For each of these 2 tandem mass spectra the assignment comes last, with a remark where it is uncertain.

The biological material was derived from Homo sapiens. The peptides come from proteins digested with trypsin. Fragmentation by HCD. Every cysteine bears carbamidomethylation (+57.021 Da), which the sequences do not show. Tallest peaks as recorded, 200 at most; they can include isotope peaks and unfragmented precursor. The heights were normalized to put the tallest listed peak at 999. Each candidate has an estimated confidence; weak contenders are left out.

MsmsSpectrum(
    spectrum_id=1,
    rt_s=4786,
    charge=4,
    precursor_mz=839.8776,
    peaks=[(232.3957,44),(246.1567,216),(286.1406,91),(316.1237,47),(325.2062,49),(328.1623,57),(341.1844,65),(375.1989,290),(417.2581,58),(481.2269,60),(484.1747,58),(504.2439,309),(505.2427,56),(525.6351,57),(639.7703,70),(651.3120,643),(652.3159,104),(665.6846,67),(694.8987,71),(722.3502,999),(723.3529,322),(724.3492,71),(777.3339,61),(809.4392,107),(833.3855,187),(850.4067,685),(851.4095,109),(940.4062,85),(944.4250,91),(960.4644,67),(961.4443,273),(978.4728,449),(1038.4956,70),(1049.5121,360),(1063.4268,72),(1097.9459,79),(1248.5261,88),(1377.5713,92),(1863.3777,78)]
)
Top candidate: LDGMGCLEFDEERAQQEDALAQQAFEEAR, fairly confident
Matched intensity: 81%
Assigned peaks: y2 (246.16), y3 (375.20), y4 (504.24), y5 (651.31), y6 (722.35), y7 (850.41), y8 (978.47), y9 (1049.51), b3 (286.14), b16²⁺ (940.41), b19²⁺ (1097.95), y7-NH3 (833.39), y8-H2O (960.46), y8-NH3 (961.44), y8-NH3²⁺ (481.23), internal AQQ (328.16), y4 iso1 (505.24), y5 iso1 (652.32), y6 iso1 (723.35), y7 iso1 (851.41)

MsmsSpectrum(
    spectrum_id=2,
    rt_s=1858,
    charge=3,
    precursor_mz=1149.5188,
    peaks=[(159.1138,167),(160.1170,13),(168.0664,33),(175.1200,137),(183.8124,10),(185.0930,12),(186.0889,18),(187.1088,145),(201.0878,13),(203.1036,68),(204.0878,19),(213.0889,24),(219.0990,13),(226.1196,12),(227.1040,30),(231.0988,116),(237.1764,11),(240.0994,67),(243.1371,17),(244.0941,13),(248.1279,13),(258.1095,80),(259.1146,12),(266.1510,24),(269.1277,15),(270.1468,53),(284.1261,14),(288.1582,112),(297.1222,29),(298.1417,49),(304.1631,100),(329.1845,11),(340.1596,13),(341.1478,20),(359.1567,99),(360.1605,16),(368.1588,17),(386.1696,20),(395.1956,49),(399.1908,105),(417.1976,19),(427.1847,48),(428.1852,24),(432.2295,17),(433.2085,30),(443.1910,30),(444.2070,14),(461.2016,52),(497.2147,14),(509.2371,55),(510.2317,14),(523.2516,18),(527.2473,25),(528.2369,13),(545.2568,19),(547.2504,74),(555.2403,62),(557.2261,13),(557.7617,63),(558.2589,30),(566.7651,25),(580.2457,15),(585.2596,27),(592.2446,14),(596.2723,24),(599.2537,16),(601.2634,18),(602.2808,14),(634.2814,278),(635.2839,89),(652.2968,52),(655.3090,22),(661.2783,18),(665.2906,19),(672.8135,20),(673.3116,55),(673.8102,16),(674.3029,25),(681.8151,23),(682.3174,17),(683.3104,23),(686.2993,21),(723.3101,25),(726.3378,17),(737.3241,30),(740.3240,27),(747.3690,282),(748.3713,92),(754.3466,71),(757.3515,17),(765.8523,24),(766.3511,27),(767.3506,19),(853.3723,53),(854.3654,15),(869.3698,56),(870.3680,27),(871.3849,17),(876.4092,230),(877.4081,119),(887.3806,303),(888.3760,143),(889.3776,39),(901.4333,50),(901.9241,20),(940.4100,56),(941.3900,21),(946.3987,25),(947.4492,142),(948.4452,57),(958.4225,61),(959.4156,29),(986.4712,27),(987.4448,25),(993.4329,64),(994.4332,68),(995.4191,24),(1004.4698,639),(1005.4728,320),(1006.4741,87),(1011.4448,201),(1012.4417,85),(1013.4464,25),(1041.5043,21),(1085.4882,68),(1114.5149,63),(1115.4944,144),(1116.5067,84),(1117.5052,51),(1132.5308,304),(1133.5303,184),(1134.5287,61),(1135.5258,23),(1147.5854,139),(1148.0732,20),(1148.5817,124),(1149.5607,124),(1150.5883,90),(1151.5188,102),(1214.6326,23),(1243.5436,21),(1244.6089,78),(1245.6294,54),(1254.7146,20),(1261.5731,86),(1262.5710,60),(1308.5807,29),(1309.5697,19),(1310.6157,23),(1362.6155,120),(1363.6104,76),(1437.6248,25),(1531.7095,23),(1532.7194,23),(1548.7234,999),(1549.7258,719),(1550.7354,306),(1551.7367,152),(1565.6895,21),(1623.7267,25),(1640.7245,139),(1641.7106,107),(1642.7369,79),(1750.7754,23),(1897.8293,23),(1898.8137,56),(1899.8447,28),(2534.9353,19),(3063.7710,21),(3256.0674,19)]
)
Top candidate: LAEQ[+0.9840]AERYDDMATCMKAVTEQGAELSNEER, leaning; else LAEQAER[+0.9840]YDDMATCMKAVTEQGAELSNEER, doubtful; else LAEQAERYDDMATCMKAVTEQGAELSNEER picked at isotope +1, doubtful
Assigned peaks (best match): y1 (175.12), y2 (304.16), y3 (433.21), y4 (547.25), y5 (634.28), y6 (747.37), y7 (876.41), y8 (947.45), y9 (1004.47), y10 (1132.53), y10²⁺ (566.77), y11 (1261.57), y12 (1362.62), y12²⁺ (681.82), b17²⁺ (993.43), y9-NH3 (987.44), y10-H2O (1114.51), y10-NH3 (1115.49), y10-H2O²⁺ (557.76), y12-H2O²⁺ (672.81), internal GAE-H2O (240.10), internal GAE (258.11), internal TEQ-H2O (341.15), internal TEQ (359.16), internal EQGA (386.17), internal GAE iso1 (259.11), internal TEQ iso1 (360.16), y10-H2O²⁺ iso1 (558.26), y5 iso1 (635.28), y12²⁺ iso1 (682.32), y6 iso1 (748.37), y7 iso1 (877.41), y8 iso1 (948.45), y9 iso1 (1005.47), y9 iso2 (1006.47), y10-NH3 iso1 (1116.51), y10-NH3 iso2 (1117.51), y10 iso1 (1133.53), y10 iso2 (1134.53), y10 iso3 (1135.53), y11 iso1 (1262.57), y12 iso1 (1363.61)